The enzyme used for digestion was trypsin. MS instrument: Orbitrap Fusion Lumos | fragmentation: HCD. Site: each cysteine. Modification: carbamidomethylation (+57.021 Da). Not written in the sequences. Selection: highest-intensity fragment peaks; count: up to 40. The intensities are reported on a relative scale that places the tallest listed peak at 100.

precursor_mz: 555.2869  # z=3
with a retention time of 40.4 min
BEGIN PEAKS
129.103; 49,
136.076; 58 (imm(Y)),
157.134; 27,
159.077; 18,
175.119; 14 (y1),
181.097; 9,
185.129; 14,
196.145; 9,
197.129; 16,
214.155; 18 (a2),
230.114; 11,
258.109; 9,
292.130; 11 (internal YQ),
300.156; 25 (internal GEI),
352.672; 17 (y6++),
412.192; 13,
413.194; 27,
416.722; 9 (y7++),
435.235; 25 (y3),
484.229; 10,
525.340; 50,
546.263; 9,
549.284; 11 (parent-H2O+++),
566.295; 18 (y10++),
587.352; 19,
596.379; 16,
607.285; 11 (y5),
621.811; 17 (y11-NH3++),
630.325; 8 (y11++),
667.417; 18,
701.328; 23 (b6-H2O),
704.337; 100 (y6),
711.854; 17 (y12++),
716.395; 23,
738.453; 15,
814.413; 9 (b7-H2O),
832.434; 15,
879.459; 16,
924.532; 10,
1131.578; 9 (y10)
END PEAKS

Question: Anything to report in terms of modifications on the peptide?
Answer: Modifications to report: none.

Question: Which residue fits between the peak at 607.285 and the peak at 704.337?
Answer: The match is proline (P): gap 97.052, residue mass 97.053.

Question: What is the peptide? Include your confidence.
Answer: QIYQGEIKPGDYPR
Posterior probability: 99%
Alternatives: none close

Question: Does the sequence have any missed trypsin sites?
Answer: There are none.

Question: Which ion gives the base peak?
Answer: mz=704.337; ion=y6; description=the last 6 residues (PGDYPR), charge 1+

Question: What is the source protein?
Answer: Glycosyl hydrolase family 98 putative carbohydrate-binding module domain-containing protein (Moth_1543, Q2RI87), residues 384 to 397.

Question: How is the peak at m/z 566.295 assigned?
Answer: m/z 566.295 is y10++: the last 10 residues (GEIKPGDYPR), charge 2+.